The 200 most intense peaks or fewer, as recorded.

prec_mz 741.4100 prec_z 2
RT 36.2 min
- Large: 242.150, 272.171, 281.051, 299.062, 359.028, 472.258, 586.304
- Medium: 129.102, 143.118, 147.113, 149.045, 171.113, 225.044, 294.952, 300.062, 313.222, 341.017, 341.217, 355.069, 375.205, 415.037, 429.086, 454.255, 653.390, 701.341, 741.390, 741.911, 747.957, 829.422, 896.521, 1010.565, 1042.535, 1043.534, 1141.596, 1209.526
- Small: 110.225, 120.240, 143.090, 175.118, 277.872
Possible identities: {"GLAVVNVKDNPPMK": "99%"}
Mods: none
Molecular formula: C65H112N18O19S
Intensity explained: 39%
Precursor neutral mass: 1480.805 Da
Identified fragments: 129.102 y1-18; 143.118 a2; 147.113 y1; 171.113 b2; 242.150 b3; 313.222 a4; 341.217 b4; 375.205 y3; 472.258 y4; 586.304 y5; 653.390 b7; 829.422 y7; 896.521 b9; 1010.565 b10; 1042.535 y9; 1043.534 y9 13C; 1141.596 y10

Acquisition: The sample analysed here came from Homo sapiens. Precursor fragmentation: HCD.